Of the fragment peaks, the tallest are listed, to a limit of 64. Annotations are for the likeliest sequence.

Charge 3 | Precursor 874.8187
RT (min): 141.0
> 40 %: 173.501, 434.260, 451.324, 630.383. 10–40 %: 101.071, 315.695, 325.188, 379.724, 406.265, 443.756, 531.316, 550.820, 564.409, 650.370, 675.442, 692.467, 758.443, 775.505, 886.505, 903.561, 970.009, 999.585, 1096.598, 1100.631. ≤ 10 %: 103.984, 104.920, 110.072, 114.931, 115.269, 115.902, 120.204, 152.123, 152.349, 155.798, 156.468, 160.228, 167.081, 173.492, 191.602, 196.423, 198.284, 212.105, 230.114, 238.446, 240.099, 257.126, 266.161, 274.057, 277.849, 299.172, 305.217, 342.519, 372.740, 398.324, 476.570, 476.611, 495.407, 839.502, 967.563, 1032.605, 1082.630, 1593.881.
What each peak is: 451.324 [y1], 434.260 [b1], 630.383 [b3], 758.443 [b4], 886.505 [b5], 564.409 [y2], 406.265 [a1], 775.505 [y4-CH4SO], 999.585 [b6], 692.467 [y3], 325.188 [PVQ internal], 1096.598 [y6], 1100.631 [b7], 101.071 [imm Q], 903.561 [y5-CH4SO], 531.316 [b2], 675.442 [y3-NH3], 305.217 [tag ion], 1032.605 [y6-CH4SO], 1082.630 [b7-H2O], 257.126 [QQ internal], 230.114 [TQ internal], 967.563 [y5], 839.502 [y4], 212.105 [TQ-H2O internal], 299.172 [AQV internal]
Best match: (+304.21)-EPVQQLTQAQVEQM(+15.99)QLK(+304.21) 0.99
Precursor mass error: -0.0 ppm | Intensity explained: 56% | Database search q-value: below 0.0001 | Organism: Mus musculus | Observed mass: 2621.434 Da | Residues the ladder does not order: Q8-V11

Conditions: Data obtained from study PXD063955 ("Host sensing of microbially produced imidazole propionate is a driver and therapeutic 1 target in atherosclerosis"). Organism(s): Mus musculus. Proteolytic enzyme: trypsin. How were the spectra acquired? On Orbitrap Fusion, using HCD.